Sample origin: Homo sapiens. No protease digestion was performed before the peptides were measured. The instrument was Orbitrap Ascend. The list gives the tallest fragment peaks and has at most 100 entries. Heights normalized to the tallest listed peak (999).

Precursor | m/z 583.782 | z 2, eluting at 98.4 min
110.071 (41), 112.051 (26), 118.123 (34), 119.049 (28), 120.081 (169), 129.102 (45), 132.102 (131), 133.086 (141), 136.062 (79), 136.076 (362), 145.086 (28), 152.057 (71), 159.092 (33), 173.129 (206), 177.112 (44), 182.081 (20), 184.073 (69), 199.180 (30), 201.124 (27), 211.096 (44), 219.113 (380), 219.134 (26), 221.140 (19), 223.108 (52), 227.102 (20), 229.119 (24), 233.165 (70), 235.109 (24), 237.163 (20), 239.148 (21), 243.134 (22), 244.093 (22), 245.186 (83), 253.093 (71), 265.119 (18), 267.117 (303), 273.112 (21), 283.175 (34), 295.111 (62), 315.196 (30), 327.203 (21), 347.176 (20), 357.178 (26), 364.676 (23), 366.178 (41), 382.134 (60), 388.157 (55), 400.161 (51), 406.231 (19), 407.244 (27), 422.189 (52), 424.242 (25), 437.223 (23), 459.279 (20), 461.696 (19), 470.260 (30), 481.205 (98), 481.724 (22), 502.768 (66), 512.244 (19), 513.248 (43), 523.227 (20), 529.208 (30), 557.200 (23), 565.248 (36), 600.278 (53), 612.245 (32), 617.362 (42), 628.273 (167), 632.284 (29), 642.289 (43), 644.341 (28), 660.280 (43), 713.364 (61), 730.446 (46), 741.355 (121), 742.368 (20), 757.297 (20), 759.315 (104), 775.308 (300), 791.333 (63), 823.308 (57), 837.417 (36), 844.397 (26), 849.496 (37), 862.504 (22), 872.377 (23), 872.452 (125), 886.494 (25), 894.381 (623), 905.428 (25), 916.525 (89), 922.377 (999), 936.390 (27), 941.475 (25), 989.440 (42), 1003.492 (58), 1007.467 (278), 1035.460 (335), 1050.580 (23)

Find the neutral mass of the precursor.
(m/z − 1.00728) × 2 = 1165.549 Da.

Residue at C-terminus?
Leucine or isoleucine, L/I.

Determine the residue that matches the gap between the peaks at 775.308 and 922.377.
The interval measures 147.069 and matches phenylalanine (F), residue mass 147.068.

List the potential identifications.
YMVEHDFIL
Probability correct: 99%
Other contenders: none in contention

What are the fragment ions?
- 922.377: b7
- 894.381: a7
- 136.076: immonium Y
- 1035.460: b8
- 267.117: a2
- 775.308: b6
- 1007.467: a8
- 120.081: immonium F
- 132.102: y1
- 872.452: y7
- 481.205: internal-VEHD
- 245.186: y2
- 253.093: internal-HD
- 295.111: b2
- 382.134: internal-EHD
- 1003.492: y8
- 388.157: b6++
- 400.161: internal-HDF
- 660.280: b5
- 513.248: internal-HDFI
- 110.071: immonium H
- 366.178: internal-VEH
- 529.208: internal-EHDF
- 632.284: a5
- 644.341: y5
- 201.124: internal-VE-CO
- 229.119: internal-VE
- 757.297: b6-H2O
- 523.227: b4
- 461.696: b7++

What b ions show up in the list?
b2, b4, b5, b6, b7 and b8.